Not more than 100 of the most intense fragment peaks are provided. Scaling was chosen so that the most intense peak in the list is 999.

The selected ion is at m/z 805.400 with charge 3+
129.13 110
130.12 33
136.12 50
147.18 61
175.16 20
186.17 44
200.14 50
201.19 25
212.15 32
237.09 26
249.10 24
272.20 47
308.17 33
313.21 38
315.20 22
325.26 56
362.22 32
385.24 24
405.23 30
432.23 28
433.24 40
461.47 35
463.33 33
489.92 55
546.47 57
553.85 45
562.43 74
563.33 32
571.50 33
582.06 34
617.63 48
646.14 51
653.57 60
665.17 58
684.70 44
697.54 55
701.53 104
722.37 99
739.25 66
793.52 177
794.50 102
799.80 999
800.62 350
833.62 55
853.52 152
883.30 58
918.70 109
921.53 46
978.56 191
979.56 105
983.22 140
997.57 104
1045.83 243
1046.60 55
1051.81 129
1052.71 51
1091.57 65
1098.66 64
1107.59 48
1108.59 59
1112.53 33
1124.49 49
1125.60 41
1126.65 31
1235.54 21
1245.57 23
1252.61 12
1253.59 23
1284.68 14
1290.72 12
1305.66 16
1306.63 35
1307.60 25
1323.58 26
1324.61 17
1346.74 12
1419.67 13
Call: QALHEAVEMDQAIGKAGAMTSQK [0.99]
Formula: C100H168N30O35S2
Monoisotopic mass: 2413.1730 Da
Share of listed intensity explained: 56%
Residues the ladder does not order: Q1-A2, A6-V7, E8-D10, G17-M19, S21-Q22
Peak identities:
| m/z | ion |
|---|---|
| 799.80 | prec-H2O³⁺ |
| 978.56 | y10 |
| 793.52 | y8 |
| 983.22 | y19²⁺ |
| 1051.81 | y20²⁺ |
| 129.13 | y1-H2O |
| 918.70 | y18²⁺ |
| 979.56 | y10 iso1 |
| 701.53 | y20³⁺ |
| 794.50 | y8 iso1 |
| 722.37 | y7 |
| 1091.57 | y11 |
| 147.18 | y1 |
| 546.47 | y11²⁺ |
| 833.62 | y16²⁺ |
| 489.92 | y10²⁺ |
| 200.14 | b2 |
| 1124.49 | b10 |
| 921.53 | y9 |
| 433.24 | b4-NH3 |
| 313.21 | b3 |
| 1306.63 | b12-NH3 |
| 582.06 | y12²⁺ |
| 463.33 | y4 |
| 362.22 | y3 |
| 432.23 | b4-H2O |
| 1323.58 | b12 |
| 1307.60 | b12-NH3 iso1 |
| 1235.54 | b11-NH3 |
| 1324.61 | b12 iso1 |
| 1305.66 | b12-H2O |
| 1290.72 | y13 |
| 1252.61 | b11 |

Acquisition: The biological source of the sample is Mus musculus. Sample conditions: strain: TX1072 female embryonic stem cell line or derived clone; material: embryonic stem cell nuclear extract; extract: anti-FLAG immunoprecipitation, on-bead digest. The protease used was trypsin. Acquisition: HCD on Orbitrap Fusion. Expect fragment mass errors of up to 0.5 m/z.